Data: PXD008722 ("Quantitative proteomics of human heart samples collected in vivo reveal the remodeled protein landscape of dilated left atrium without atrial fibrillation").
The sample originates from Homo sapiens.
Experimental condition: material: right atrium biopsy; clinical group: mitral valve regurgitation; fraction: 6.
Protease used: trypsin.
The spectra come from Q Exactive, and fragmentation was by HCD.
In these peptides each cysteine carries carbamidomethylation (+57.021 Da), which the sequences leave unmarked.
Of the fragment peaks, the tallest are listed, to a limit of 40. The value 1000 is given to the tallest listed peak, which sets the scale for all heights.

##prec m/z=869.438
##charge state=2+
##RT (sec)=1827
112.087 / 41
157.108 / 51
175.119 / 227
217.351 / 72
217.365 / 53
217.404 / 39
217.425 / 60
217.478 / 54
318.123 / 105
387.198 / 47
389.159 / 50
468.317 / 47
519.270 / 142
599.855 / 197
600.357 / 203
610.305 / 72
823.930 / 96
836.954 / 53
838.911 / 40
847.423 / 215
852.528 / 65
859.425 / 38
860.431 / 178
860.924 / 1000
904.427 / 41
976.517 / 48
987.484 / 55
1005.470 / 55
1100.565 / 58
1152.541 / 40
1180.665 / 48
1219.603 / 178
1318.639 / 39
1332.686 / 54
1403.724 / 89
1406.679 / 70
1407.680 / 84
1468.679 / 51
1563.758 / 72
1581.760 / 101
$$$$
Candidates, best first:
1. RLSTQFTAANELACR, probability 99%
Modifications: only the fixed ones | Elemental formula: C72H120N24O24S | Theoretical neutral mass: 1736.8628 Da | Backbone bonds with an ion: 10 of 14 | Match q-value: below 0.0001 | Source protein: Perilipin-1 (PLIN1, O60240) | Protein positions: 79-93 | Taxon: Homo sapiens | Observed mass: 1736.861 Da | Order taken from the database: S3-Q5, N10-E11
Fragment matches: 112.087 (Imm-R-NH3), 157.108 (y1-H2O), 175.119 (y1), 318.123 (y2-NH3), 389.159 (y3-NH3), 519.270 (y4), 610.305 (b11^2+), 860.431 (p-H2O^2+), 860.924 (p-NH3^2+), 904.427 (y8), 976.517 (b9), 1005.470 (y9), 1152.541 (y10), 1219.603 (b11), 1332.686 (b12), 1403.724 (b13), 1468.679 (y13), 1563.758 (b14), 1581.760 (y14)